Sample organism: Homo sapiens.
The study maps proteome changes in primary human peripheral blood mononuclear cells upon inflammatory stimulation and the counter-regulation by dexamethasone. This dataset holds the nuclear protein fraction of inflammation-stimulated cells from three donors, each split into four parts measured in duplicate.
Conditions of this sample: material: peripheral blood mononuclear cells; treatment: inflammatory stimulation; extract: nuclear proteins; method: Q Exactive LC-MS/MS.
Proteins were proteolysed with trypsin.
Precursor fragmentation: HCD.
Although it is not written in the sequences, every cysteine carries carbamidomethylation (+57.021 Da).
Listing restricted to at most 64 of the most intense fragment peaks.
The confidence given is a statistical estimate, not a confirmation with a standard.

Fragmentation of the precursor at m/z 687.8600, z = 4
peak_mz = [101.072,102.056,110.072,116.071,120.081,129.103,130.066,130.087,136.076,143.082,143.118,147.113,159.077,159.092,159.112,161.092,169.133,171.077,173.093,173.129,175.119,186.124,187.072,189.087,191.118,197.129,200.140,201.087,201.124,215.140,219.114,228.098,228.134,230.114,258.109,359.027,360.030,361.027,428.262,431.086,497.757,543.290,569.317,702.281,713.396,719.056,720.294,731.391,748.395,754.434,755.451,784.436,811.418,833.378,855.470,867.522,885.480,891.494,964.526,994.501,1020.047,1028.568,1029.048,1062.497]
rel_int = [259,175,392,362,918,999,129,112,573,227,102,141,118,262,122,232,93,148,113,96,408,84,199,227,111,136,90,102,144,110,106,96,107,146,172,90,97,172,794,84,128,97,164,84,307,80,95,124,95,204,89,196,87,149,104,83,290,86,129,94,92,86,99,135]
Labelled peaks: 175.119 [y1 +R]; 569.317 [y4 +HKE]; 754.434 [y6 +GK]; 867.522 [y7 +L]; 855.470 [y15++]; 964.526 [y17++ +FA]; 719.056 [y19+++ +VQ]; 189.087 [b2 +ST]; 1020.047 [y18-NH3++]; 171.077 [b2-H2O]; 228.098 [b3-H2O]; 161.092 [a2]; 258.109 [int GEA]; 101.072 [Imm-Q]; 102.056 [Imm-E]; 110.072 [Imm-H]; 120.081 [Imm-F]
Interpretation: STGEAFVQFASKEIAENALGKHKER with an M+1 precursor (0.90)
Modified residues: none
Formula: C120H191N35O39
Theoretical neutral mass: 2746.4038 Da
Cleavages seen: 8 of 24
From protein: Heterogeneous nuclear ribonucleoprotein H3 (HNRNPH3, P31942)
Position in protein: 56-80
Organism: Homo sapiens
Neutral mass: 2747.411 Da (M+1 peak)
Order taken from the database: S1-T2, G3-F6, V7-Q8, F9-A10, S11-A18, G20-K21, H22-E24